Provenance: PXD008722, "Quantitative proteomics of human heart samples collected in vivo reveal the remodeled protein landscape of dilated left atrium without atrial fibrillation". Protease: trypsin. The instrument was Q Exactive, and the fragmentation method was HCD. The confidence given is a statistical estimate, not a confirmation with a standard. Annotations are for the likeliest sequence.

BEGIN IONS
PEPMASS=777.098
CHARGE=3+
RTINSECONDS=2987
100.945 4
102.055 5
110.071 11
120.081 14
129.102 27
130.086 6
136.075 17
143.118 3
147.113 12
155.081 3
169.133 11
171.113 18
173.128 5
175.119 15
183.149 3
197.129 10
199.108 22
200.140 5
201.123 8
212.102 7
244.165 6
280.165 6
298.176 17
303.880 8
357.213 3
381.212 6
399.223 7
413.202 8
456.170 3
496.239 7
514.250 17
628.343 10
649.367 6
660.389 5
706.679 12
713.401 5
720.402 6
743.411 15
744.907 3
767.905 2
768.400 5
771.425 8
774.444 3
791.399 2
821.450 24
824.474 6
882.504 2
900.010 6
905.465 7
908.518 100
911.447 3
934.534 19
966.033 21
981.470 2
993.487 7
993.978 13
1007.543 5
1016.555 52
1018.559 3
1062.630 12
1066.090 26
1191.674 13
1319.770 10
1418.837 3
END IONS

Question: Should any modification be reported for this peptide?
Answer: Nope.

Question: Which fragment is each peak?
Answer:
  102.055 E immonium
  120.081 F immonium
  169.133 internal PV-CO
  171.113 a2
  173.128 internal VT-CO
  175.119 y1
  197.129 internal PV
  199.108 b2
  201.123 internal VT
  280.165 b3-H2O
  298.176 b3
  357.213 internal VKE
  381.212 b4-H2O
  399.223 b4
  413.202 internal PVTD
  496.239 b5-H2O
  514.250 b5
  649.367 y5
  660.389 y11++
  720.402 y6
  743.411 y21+++
  771.425 precursor-NH3+++
  821.450 y7
  824.474 y15++
  900.010 y17-NH3++
  908.518 y17++
  911.447 b10
  934.534 y8
  966.033 y18++
  1007.543 y19-H2O++
  1016.555 y19++
  1062.630 y9
  1066.090 y20++
  1191.674 y10
  1319.770 y11
  1418.837 y12

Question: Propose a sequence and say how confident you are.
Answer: TPVTDPATGAVKEKITAFVVER
Estimated probability: 99%